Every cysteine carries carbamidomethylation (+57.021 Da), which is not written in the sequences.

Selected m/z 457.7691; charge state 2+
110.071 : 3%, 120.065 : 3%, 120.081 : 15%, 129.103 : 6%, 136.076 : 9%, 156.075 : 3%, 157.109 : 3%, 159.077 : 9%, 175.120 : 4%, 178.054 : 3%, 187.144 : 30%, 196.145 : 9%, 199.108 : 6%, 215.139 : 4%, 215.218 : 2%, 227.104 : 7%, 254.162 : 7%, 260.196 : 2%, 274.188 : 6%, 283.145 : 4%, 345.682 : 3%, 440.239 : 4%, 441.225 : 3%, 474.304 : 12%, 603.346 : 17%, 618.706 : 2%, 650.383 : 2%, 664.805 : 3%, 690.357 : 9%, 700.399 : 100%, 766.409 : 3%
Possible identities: {"TIPELSVR": 0.99}
PTMs: none
Elemental formula: C40H71N11O13
Monoisotopic mass: 913.5233 Da
Precursor mass error: +0.4 ppm
Intensity explained: 64%
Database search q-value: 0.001
Protein's organism: Homo sapiens
Precursor neutral mass: 913.524 Da
Residues whose order the peaks leave open: T1-I2, L5-S6
What each peak is:
m/z 157.109: y1-H2O
m/z 175.120: y1
m/z 187.144: a2
m/z 199.108: internal PE-CO
m/z 215.139: b2
m/z 227.104: internal PE
m/z 274.188: y2
m/z 474.304: y4
m/z 603.346: y5
m/z 700.399: y6

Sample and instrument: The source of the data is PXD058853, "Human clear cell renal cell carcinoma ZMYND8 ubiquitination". The specimen is from Homo sapiens. Digestion of the proteins employed trypsin. Measurements were performed with LTQ Orbitrap Elite as the instrument. Processing: isotope clusters collapsed and converted to charge 1; other peaks left as measured.